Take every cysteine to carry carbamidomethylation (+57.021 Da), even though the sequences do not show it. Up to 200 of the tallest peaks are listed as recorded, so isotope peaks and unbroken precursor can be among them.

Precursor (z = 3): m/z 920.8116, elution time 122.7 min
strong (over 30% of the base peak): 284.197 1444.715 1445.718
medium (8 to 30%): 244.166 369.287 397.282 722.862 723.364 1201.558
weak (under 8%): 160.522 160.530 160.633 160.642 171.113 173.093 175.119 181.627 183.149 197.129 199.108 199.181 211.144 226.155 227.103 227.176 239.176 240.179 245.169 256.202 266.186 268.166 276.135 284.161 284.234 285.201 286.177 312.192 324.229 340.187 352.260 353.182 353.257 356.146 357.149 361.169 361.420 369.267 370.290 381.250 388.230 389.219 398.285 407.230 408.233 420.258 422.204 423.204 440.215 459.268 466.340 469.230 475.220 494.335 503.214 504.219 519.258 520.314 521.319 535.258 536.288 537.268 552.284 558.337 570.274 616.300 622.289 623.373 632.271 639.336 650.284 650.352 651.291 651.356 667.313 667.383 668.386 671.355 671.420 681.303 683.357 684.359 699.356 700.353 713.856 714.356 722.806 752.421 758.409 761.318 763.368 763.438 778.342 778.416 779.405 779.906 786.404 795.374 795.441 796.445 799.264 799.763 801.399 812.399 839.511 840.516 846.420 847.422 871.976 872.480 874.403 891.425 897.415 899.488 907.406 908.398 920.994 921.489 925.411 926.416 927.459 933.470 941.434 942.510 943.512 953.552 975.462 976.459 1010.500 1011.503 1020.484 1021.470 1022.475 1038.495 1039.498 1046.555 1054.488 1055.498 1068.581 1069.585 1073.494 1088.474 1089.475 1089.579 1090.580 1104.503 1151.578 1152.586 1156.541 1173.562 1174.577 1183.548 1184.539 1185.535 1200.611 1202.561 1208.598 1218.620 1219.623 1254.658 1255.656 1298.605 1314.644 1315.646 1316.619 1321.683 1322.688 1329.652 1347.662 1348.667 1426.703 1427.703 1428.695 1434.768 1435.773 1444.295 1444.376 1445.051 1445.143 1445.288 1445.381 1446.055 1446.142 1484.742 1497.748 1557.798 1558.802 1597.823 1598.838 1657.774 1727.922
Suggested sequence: [Gln->pyro-Glu]-QLQSPLIVQLCDQWDNPALVANVR - 60%; alternatively anything else - 40%
What each peak is: 839.511: y8; 683.357: y12-NH3(2+); 459.268: y4; 175.119: y1; 558.337: y5; 650.352: b6; 1068.581: y10; 353.182: b3; 440.215: b4; 519.258: b5-H2O; 422.204: b4-H2O; 1254.658: y11; 671.420: y6; 763.438: b7; 840.516: y8+i; 953.552: y9; 941.434: y16-NH3(2+); 1657.774: y14; 1497.748: y13; 537.268: b5; 420.258: y8(2+); 388.230: y3; 1069.585: y10+i; 1255.656: y11+i; 197.129: a2; 651.356: b6+i
Looks chimeric with: LGLIPEEFFQFLYPK [z=2] - 171.113: b2; 244.166: y2; 284.197: b3; 397.282: b4; 407.230: y3; 494.335: b5; 520.314: y4; 623.373: b6; 667.383: y5; 752.421: b7; 795.441: y6; 899.488: b8; 942.510: y7; 1046.555: b9; 1089.579: y8; 1218.620: y9; 1321.683: b11; 1347.662: y10; 1434.768: b12; 1444.715: y11; 1557.798: y12; 1597.823: b13

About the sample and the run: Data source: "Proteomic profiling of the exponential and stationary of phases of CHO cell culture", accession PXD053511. Species sampled: Cricetulus griseus. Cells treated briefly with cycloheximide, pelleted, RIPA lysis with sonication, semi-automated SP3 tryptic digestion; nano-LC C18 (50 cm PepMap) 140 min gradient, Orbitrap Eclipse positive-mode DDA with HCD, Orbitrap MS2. Protease for the digest: trypsin. How were the spectra acquired? On Orbitrap Eclipse, using HCD.